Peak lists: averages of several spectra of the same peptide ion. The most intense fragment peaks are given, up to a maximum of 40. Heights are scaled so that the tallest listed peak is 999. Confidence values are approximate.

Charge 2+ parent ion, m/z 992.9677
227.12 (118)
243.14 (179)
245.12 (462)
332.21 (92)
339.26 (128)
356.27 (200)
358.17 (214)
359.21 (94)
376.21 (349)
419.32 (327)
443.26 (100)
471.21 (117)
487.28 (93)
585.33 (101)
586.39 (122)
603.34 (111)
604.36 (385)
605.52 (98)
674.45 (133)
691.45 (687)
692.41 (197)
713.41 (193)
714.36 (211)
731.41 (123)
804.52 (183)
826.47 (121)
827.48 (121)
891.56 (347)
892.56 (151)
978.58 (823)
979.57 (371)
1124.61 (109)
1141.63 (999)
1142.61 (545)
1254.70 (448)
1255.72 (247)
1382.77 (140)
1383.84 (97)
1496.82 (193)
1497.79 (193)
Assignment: EDMLNQLYSSISGQSNAK
ID confidence: high, 99%
Mods: none | Elemental formula: C82H133N23O32S | Theoretical neutral mass: 1983.9208 Da | Cleavages seen: 13 of 17 | Order not fixed by the main ion series: E1-D2, G13-Q14, N16-K18
Labelled peaks: b2-H2O at 227.12, b2 at 245.12, y3 at 332.21, b3-H2O at 358.17, b3 at 376.21, y4 at 419.32, b4-H2O at 471.21, b5-H2O at 585.33, y6-H2O or b5-NH3 at 586.39, b5 at 603.34, y6 at 604.36, y6 iso1 at 605.52, y7-NH3 at 674.45, y7 at 691.45, y7 iso1 at 692.41, b6-H2O at 713.41, b6-NH3 at 714.36, b6 at 731.41, y8 at 804.52, b7-H2O at 826.47, y9 at 891.56, y9 iso1 at 892.56, y10 at 978.58, y10 iso1 at 979.57, y11-NH3 at 1124.61, y11 at 1141.63, y11 iso1 at 1142.61, y12 at 1254.70, y12 iso1 at 1255.72, y13 at 1382.77, y13 iso1 at 1383.84, y14 at 1496.82, y14 iso1 at 1497.79

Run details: The sample material stems from Zea mays. Fragmentation method: HCD. Fragments were measured at unit resolution, so match them within 0.5 m/z.